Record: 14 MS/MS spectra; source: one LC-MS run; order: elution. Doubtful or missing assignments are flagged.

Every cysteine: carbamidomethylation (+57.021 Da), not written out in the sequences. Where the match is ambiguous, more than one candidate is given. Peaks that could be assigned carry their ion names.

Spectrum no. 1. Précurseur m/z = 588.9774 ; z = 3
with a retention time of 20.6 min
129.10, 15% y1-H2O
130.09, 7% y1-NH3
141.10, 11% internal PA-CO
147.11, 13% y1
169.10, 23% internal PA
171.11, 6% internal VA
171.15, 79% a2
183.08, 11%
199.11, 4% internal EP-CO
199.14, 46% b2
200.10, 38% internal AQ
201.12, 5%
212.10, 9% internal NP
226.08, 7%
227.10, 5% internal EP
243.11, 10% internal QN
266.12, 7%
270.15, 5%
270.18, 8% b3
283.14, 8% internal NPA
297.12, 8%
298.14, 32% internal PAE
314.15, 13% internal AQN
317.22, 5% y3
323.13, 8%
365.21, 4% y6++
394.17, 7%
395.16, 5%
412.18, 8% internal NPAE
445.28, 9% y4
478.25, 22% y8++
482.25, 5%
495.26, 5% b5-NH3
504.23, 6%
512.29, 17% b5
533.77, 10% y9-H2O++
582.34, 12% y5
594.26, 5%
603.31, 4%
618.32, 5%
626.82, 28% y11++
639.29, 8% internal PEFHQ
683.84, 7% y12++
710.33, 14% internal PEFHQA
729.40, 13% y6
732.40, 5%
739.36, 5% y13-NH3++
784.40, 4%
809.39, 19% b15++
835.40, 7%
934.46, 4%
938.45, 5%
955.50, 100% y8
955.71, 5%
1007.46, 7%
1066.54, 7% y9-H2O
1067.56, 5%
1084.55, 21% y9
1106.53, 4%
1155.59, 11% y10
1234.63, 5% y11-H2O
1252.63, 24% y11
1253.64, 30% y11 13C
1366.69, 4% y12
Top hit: VVAQNPAEPEFHQAVK selected as M+1
Estimated confidence: secure
Modified residues: none
Calculated mass: 1762.9002 Da
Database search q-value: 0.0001
Taxon: Anaerostipes caccae
Measured neutral mass: 1763.910 Da (M+1 peak)

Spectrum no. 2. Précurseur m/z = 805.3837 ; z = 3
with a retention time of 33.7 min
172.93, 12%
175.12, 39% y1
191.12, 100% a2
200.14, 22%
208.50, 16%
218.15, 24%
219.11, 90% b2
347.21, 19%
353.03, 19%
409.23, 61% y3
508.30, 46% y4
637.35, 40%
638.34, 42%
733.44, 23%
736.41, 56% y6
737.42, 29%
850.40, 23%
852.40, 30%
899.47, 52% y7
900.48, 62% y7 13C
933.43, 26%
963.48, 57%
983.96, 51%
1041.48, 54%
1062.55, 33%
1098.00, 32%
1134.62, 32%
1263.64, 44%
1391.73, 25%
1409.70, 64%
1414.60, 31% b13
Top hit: AFLDTN(deam)GAHQENDVYVEVPHR selected as M+2
Estimated confidence: favoured
Not ruled out: AFLDTNGAHQEN(deam)DVYVEVPHR selected as M+2 - outside chance; AFLDTNGAHQ(deam)ENDVYVEVPHR selected as M+2 - outside chance
Taxon: Anaerostipes caccae
Measured neutral mass: 2413.129 Da (M+2 peak)

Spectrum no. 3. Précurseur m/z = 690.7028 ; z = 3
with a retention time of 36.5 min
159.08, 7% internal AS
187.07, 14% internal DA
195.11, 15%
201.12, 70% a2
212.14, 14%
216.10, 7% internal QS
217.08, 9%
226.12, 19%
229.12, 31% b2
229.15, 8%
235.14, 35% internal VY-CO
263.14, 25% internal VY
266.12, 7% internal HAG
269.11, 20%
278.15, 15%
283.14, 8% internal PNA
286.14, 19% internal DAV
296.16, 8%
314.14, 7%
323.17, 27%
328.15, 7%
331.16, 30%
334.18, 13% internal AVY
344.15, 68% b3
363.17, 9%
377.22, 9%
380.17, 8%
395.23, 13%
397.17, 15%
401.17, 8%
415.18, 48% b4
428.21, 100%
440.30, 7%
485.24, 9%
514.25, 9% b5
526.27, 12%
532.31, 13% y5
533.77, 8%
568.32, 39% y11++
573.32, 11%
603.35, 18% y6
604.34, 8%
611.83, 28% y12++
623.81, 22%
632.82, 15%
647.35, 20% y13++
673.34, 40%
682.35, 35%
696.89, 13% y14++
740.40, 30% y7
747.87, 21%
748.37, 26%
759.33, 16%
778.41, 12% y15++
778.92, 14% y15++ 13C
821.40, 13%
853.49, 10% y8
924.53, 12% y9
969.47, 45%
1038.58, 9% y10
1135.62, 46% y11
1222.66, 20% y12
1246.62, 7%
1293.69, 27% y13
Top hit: DIDAVYVASPNALHAGQSIK selected as M+1
Estimated confidence: probable
Modified residues: none
Calculated mass: 2068.0589 Da
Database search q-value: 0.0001
Taxon: Anaerostipes caccae
Measured neutral mass: 2069.087 Da (M+1 peak)

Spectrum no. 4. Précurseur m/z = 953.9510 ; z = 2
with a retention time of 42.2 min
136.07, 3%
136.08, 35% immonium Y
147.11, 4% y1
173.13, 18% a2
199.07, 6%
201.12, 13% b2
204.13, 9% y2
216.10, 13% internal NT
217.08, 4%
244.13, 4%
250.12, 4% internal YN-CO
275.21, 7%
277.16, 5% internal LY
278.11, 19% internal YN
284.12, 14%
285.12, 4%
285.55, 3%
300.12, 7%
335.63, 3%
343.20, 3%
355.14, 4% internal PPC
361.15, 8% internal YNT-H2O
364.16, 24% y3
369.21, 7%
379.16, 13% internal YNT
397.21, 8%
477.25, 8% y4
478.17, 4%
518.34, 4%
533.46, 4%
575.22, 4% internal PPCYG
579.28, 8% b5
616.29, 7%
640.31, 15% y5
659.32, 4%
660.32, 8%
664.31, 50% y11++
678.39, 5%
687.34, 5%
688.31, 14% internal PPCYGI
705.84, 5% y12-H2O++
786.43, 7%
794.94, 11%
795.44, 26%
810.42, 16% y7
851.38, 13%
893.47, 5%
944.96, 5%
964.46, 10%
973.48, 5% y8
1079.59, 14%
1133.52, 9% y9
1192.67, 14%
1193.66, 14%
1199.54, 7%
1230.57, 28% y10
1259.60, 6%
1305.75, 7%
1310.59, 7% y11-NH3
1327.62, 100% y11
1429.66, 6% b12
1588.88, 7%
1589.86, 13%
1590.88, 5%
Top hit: SLYNTPPCYGIYICGK selected as M+1
Estimated confidence: secure
Modified residues: only the fixed ones
Calculated mass: 1904.8801 Da
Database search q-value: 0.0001
Taxon: Anaerostipes caccae
Measured neutral mass: 1905.887 Da (M+1 peak)

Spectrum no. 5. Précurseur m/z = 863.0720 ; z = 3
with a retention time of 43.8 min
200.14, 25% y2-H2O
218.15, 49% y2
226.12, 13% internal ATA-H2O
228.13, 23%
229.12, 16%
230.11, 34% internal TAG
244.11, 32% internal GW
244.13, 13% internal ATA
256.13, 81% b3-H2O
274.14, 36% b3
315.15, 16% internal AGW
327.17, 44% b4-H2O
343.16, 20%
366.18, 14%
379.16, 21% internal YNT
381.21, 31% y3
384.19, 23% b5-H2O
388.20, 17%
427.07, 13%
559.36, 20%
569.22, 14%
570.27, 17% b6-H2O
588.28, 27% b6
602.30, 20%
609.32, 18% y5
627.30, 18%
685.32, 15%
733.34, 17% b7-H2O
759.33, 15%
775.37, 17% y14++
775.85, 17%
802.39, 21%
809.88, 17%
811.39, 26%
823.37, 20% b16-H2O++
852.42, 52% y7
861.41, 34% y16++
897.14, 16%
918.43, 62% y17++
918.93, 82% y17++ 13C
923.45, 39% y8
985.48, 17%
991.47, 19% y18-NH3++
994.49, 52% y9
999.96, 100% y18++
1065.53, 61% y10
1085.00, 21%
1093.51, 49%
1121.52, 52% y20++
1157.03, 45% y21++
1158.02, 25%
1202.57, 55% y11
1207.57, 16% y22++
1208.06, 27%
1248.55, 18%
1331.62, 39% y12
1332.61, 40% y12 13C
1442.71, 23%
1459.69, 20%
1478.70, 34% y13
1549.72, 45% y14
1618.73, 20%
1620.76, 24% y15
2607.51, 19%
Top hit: TATAGWYNTAAFEHAAANEDLYAK selected as M+1
Estimated confidence: secure
Modified residues: none
Calculated mass: 2585.1823 Da
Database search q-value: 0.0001
Taxon: Anaerostipes caccae
Measured neutral mass: 2586.194 Da (M+1 peak)

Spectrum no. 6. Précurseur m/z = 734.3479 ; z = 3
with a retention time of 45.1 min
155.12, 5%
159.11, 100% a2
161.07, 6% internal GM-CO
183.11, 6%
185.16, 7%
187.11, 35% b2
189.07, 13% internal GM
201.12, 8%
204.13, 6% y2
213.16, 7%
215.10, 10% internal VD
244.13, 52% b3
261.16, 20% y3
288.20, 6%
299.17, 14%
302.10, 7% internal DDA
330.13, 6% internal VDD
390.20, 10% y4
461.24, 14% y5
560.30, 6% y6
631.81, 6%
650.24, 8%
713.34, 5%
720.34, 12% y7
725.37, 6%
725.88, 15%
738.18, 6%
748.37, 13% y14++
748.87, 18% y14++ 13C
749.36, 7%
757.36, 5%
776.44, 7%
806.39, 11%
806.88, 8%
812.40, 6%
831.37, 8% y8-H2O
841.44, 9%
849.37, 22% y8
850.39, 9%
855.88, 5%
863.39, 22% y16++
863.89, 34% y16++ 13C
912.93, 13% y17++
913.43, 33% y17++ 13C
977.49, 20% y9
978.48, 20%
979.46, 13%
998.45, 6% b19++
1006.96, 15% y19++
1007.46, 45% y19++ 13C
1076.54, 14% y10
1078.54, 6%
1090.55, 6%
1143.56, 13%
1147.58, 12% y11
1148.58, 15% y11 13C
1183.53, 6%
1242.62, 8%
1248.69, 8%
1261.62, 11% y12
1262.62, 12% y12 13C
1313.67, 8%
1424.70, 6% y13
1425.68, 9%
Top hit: SVGMVDDAYNAVKECVAEGGK selected as M+2
Estimated confidence: probable
Modified residues: only the fixed ones
Calculated mass: 2197.9984 Da
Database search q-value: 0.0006
Taxon: Anaerostipes caccae
Measured neutral mass: 2200.022 Da (M+2 peak)

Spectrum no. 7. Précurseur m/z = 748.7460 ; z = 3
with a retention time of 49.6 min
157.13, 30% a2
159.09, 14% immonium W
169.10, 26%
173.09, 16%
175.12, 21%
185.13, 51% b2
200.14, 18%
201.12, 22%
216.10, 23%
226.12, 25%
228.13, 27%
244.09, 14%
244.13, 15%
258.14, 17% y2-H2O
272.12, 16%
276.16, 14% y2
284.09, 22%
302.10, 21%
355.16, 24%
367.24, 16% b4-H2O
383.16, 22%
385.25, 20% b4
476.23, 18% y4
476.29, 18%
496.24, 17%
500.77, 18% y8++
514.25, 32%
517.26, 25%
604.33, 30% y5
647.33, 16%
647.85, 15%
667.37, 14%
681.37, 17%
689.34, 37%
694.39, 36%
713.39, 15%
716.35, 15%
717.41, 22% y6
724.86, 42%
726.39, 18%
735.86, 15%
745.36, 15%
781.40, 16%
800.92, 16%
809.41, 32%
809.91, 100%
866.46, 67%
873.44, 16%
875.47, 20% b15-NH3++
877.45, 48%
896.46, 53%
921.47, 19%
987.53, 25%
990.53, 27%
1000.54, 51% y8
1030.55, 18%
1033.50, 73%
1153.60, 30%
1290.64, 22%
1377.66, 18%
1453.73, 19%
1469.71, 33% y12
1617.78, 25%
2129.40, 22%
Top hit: IALSLKFPEENPWLKAEEK selected as M+2
Estimated confidence: uncertain
Not ruled out: IALSLKFPEEN(deam)PWLKAEEK selected as M+1 - outside chance
Deamidation and a 13C precursor both add about 1 Da.
Taxon: Anaerostipes caccae
Measured neutral mass: 2243.216 Da (M+2 peak)

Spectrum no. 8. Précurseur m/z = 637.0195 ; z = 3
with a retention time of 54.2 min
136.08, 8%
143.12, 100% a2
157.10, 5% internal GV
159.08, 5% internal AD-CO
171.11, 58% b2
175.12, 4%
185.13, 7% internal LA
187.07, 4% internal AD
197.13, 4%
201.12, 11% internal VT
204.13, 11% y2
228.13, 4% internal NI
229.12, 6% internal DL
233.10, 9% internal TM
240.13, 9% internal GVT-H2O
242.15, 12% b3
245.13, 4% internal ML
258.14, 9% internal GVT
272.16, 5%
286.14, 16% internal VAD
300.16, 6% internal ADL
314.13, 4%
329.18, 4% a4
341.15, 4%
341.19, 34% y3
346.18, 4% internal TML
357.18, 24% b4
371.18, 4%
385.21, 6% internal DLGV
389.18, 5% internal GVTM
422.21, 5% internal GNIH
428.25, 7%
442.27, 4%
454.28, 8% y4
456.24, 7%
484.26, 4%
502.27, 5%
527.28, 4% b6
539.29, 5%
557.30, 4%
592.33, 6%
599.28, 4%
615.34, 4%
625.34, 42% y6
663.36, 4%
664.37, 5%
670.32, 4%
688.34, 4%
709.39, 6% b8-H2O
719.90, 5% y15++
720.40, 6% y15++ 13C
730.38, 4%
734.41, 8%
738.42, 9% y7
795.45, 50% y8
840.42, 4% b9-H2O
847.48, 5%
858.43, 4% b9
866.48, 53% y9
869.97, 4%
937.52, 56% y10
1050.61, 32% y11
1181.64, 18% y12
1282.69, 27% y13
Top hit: AVADLGVTMLAAGIGNIHGK selected as M+1
Estimated confidence: secure
Modified residues: none
Calculated mass: 1907.0299 Da
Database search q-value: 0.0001
Taxon: Anaerostipes caccae
Measured neutral mass: 1908.037 Da (M+1 peak)

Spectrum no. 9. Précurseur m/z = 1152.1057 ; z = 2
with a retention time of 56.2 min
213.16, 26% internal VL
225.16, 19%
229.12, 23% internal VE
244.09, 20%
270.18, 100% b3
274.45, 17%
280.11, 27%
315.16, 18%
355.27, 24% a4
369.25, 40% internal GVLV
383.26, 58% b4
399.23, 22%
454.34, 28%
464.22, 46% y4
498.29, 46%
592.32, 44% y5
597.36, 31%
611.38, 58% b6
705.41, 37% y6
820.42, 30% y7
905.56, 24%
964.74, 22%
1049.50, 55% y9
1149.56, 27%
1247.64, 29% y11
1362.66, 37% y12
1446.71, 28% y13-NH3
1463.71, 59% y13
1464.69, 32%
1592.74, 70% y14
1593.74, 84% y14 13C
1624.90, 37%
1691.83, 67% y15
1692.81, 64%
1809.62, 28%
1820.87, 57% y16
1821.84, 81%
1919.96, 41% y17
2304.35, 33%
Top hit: IGVLVEVETDVVNDDIKEMGK selected as M+1
Estimated confidence: secure
Modified residues: none
Calculated mass: 2301.1774 Da
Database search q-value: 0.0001
Taxon: Anaerostipes caccae
Measured neutral mass: 2302.197 Da (M+1 peak)

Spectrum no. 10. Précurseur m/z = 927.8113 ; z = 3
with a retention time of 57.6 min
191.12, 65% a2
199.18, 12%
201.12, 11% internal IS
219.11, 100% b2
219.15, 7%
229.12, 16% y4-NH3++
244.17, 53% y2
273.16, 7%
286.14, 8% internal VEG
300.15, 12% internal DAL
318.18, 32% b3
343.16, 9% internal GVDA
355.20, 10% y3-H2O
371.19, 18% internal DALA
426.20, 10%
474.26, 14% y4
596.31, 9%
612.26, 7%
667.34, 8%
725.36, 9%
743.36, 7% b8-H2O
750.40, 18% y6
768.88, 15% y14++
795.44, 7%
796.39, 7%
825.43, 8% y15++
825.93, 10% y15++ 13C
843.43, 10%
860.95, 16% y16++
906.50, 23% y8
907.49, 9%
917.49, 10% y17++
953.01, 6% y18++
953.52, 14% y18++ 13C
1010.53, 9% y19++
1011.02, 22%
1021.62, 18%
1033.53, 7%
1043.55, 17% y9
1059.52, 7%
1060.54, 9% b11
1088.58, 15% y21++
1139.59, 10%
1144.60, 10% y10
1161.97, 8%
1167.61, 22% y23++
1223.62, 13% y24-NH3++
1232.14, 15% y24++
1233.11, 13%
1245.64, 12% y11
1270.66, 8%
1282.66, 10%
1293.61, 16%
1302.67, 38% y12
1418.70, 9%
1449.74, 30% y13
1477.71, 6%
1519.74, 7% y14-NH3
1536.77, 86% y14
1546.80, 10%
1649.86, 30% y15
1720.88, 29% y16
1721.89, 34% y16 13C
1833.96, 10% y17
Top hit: AFVEGTGVDALAISFGTTHGVYLTEPK selected as M+1
Estimated confidence: secure
Modified residues: none
Calculated mass: 2779.4069 Da
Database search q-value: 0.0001
Taxon: Anaerostipes caccae
Measured neutral mass: 2780.412 Da (M+1 peak)

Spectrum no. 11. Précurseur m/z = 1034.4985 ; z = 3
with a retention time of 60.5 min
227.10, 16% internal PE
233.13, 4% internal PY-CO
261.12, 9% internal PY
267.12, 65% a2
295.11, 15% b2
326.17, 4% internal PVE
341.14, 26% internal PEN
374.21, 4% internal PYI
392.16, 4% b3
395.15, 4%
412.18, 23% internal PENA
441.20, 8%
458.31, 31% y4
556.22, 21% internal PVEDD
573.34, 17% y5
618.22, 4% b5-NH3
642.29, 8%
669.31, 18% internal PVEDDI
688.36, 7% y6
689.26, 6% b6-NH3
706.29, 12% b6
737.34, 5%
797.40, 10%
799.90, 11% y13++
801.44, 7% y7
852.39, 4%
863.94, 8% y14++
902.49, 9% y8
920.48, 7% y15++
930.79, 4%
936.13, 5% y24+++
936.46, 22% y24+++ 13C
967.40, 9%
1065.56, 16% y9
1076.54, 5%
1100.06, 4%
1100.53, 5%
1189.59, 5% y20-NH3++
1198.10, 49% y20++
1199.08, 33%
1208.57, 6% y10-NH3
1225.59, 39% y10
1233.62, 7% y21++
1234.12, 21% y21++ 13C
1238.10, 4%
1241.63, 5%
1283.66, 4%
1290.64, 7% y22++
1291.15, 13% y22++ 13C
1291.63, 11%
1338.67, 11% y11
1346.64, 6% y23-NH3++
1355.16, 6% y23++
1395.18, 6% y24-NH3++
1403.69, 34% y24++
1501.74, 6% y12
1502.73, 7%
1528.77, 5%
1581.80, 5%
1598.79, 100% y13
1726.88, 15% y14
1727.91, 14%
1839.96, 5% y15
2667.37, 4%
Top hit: M(ox)FPENAPVEDDIKPYICYTLDDGLIR selected as M+1
Estimated confidence: secure
Modified residues: oxidation on M1
Calculated mass: 3099.4569 Da
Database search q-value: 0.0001
Taxon: Anaerostipes caccae
Measured neutral mass: 3100.474 Da (M+1 peak)

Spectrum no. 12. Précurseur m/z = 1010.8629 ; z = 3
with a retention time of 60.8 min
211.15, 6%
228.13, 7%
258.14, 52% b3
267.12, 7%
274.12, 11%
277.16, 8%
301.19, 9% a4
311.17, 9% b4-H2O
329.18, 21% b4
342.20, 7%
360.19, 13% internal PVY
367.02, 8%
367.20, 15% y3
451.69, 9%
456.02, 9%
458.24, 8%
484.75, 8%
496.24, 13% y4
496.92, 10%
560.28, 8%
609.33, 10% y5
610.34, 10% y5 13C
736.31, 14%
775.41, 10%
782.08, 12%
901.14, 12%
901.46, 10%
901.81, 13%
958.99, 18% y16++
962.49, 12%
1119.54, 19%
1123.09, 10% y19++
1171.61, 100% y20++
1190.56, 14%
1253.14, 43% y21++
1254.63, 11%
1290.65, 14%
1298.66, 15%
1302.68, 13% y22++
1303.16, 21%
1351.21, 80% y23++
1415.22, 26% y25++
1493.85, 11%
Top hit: TVGAPVYPTNIGIDRELFYNSILEGYK selected as M+1
Estimated confidence: probable
Modified residues: none
Calculated mass: 3028.5546 Da
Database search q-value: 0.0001
Taxon: Anaerostipes caccae
Measured neutral mass: 3029.567 Da (M+1 peak)

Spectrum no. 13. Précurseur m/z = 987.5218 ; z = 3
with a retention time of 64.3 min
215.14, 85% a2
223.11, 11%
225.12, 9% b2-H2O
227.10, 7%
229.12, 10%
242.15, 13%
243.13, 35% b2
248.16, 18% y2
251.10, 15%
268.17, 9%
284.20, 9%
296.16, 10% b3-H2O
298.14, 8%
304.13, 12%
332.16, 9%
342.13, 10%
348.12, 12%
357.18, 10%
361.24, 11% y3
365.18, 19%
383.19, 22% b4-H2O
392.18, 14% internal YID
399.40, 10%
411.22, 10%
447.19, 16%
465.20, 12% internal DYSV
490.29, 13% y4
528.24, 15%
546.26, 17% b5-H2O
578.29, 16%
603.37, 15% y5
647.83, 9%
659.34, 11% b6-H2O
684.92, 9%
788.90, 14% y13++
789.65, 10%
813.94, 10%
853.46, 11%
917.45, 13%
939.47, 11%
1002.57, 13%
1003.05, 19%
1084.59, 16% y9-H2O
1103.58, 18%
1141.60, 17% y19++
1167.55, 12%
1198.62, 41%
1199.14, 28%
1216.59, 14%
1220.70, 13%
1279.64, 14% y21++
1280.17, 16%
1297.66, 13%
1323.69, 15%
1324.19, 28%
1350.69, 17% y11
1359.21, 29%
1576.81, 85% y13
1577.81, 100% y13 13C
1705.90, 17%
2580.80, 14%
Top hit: ELASYIDYSVLKPEFTEEQIIELTK selected as M+2
Estimated confidence: favoured
Not ruled out: ELASYIDYSVLKPEFTEEQ(deam)IIELTK selected as M+1 - outside chance
Deamidation and a 13C precursor both add about 1 Da.
Taxon: Anaerostipes caccae
Measured neutral mass: 2959.544 Da (M+2 peak)

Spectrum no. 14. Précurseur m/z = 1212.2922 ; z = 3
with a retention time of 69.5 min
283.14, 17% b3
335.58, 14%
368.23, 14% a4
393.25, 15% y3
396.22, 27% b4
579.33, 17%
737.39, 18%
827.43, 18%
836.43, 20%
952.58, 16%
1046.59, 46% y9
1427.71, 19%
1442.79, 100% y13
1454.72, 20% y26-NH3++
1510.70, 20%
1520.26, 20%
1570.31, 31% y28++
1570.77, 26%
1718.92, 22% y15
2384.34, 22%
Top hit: ANPIVTITM(ox)EN(deam)GDTIKAELYPDIAPITVENFVK selected as M+1
Estimated confidence: probable
Modified residues: oxidation on M9 and deamidation on N11
Calculated mass: 3632.8535 Da
Taxon: Anaerostipes caccae
Measured neutral mass: 3633.855 Da (M+1 peak)

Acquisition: Species listed for the study: Anaerostipes caccae and Pseudoramibacter alactolyticus. Mid-exponential cell pellets lysed by bead beating in deoxycholate/B-PER, TCA precipitation, reduction/alkylation, trypsin digestion, C18 tip cleanup; label-free nanoLC-MS/MS on Q Exactive, C18, positive mode, Top10 DDA. Experimental condition: material: cells; time: mid-exponential phase. The protease used was trypsin. MS/MS on Q Exactive, fragmentation by HCD.